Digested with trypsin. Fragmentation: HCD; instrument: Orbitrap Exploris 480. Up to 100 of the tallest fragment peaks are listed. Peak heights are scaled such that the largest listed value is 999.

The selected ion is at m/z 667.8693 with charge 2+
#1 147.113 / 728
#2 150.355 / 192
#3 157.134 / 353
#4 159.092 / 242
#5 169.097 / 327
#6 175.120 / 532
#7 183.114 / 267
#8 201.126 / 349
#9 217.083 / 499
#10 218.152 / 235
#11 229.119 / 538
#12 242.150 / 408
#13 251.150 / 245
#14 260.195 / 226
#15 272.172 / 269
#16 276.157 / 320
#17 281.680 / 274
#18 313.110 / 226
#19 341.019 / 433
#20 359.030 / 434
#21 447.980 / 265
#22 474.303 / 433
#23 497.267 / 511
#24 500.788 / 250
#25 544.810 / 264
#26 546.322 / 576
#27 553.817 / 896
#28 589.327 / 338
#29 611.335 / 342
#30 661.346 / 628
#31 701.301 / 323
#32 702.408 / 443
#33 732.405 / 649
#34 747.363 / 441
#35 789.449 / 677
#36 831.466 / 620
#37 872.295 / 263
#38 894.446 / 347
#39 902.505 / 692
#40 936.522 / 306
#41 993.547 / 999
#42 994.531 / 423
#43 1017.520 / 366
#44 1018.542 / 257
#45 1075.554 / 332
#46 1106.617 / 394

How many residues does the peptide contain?
A total of 12 residues.

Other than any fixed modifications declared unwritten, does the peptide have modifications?
No modification to report.

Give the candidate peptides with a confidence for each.
LDLGFKDGQTIK (prob. 99%)

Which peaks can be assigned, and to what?
- 147.113: y1
- 201.126: a2
- 229.119: b2
- 260.195: y2
- 497.267: y9(2+)
- 544.810: y10-H2O(2+)
- 546.322: y5
- 553.817: y10(2+)
- 611.335: y11(2+)
- 661.346: y6
- 789.449: y7
- 936.522: y8
- 993.547: y9
- 1075.554: b10
- 1106.617: y10